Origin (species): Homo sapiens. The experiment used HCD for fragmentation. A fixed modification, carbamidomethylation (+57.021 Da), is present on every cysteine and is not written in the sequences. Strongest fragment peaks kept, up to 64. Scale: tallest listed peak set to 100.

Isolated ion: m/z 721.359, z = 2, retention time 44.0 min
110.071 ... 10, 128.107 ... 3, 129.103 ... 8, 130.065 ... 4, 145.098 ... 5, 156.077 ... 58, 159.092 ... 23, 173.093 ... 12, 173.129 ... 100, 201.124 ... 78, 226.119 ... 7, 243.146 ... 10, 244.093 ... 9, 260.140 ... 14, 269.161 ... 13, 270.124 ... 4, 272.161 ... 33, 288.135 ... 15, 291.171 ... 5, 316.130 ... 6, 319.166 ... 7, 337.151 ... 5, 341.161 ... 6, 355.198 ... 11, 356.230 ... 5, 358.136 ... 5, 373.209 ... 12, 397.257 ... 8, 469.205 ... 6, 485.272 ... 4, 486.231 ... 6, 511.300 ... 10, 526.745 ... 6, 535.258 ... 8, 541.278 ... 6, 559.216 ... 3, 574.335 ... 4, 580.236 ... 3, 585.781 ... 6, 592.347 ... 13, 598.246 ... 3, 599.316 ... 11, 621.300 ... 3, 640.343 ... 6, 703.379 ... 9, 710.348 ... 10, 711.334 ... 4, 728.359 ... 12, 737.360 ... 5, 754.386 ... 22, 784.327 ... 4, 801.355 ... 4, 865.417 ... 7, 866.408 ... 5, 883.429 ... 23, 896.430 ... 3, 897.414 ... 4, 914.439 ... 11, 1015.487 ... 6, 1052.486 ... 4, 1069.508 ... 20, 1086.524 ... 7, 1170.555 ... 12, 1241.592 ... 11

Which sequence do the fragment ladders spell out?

The 2+ precursor ion, m/z 721.359, has neutral mass 1440.703 Da.

y series, C-terminal residue first, counted from water plus a proton (19.018):
y1 156.077: +137.059 = H
y2 269.161: +113.084 = L/I
y3 397.257: +128.096 = K
y4 511.300: +114.043 = N
y5 640.343: +129.043 = E
y6 754.386: +114.043 = N
y7 883.429: +129.043 = E
y8 1069.508: +186.079 = W
y9 1170.555: +101.047 = T
y10 1241.592: +71.037 = A
From: last y ion; to: whole peptide (MH+); difference: 200.12 = a gap that may be L/I + S, or T + V (this step gives no order)

Start at 1.007 (a proton) and follow the b series from the N-terminus:
b2 201.124: +200.117 = a gap that may be L/I + S, or T + V (this step gives no order)
b3 272.161: +71.037 = A
b4 373.209: +101.048 = T

Result: [200.117]ATWENENKLH, incomplete where a mass is shown. Leu and Ile weigh the same, so both are written L.

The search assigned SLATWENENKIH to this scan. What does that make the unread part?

SL accounts for the 200.117 gap (calc. 200.116).
Calculated mass 1440.700 Da; observed 1440.703 Da.

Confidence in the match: 99%
Ion assignments: 110.071: imm(H); 145.098: internal-AT-CO; 156.077: y1; 159.092: imm(W); 173.093: internal-AT; 173.129: a2; 201.124: b2; 243.146: internal-NK; 244.093: internal-EN; 260.140: internal-TW-CO; 269.161: y2; 270.124: internal-TW-H2O; 272.161: b3; 288.135: internal-TW; 316.130: internal-WE; 355.198: b4-H2O; 356.230: internal-NKI; 358.136: internal-NEN; 373.209: b4; 397.257: y3; 485.272: internal-ENKI; 486.231: internal-NENK; 511.300: y4; 526.745: y8-NH3^2+; 535.258: y8^2+; 541.278: b5-H2O; 559.216: internal-WENE; 585.781: y9^2+; 621.300: y10^2+; 640.343: y5; 737.360: y6-NH3; 754.386: y6; 865.417: y7-H2O; 866.408: y7-NH3; 883.429: y7; 1052.486: y8-NH3; 1069.508: y8; 1170.555: y9; 1241.592: y10